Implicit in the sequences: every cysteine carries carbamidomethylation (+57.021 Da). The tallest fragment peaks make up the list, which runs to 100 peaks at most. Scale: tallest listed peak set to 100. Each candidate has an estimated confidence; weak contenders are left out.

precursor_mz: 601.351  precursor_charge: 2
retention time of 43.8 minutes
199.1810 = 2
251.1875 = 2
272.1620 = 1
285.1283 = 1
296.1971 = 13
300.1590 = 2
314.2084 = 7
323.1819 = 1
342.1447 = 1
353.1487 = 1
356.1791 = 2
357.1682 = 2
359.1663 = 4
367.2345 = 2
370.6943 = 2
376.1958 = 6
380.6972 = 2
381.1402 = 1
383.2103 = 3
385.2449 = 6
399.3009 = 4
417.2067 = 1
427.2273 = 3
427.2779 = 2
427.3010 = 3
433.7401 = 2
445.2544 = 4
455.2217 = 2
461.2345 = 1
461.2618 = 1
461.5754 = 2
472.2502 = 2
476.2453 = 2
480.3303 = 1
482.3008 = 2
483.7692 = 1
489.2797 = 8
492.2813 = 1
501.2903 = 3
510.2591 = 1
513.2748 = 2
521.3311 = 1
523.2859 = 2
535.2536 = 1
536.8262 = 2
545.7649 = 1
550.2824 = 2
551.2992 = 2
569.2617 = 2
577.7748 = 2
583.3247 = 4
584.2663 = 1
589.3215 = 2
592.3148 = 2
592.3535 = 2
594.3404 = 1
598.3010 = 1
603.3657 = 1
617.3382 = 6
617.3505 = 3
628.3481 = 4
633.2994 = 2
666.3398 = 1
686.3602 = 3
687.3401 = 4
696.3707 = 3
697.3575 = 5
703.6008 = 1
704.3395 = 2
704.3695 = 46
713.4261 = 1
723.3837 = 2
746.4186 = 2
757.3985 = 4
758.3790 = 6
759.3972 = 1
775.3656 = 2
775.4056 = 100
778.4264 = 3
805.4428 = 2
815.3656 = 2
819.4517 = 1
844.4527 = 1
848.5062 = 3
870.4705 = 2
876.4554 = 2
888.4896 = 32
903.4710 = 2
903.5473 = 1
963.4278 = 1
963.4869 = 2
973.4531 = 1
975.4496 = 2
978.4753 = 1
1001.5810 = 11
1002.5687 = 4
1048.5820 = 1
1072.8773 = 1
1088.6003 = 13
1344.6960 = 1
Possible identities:
#1 LSLIASQINSR [99%]
Monoisotopic mass: 1200.6826 Da | Explained intensity: 66% | Order not shown by the fragments: N9-R11
Fragment annotation: 272.1620 is int. IAS; 296.1971 is b3-18; 314.2084 is b3; 359.1663 is y3-17; 376.1958 is y3; 385.2449 is int. SLIA; 472.2502 is y4-17; 489.2797 is y4; 492.2813 is y9-18(2+); 501.2903 is y9(2+); 592.3535 is p-18(2+); 617.3382 is y5; 686.3602 is y6-18; 687.3401 is y6-17; 704.3695 is y6; 713.4261 is b7; 757.3985 is y7-18; 758.3790 is y7-17; 775.4056 is y7; 870.4705 is y8-18; 888.4896 is y8; 1001.5810 is y9; 1088.6003 is y10

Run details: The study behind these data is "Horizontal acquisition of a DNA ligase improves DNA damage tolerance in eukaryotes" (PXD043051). The specimen is from Adineta vaga. Recorded for this sample: material: whole animal soluble protein extract. The proteins had been digested by trypsin. For these measurements the instrument was timsTOF Pro.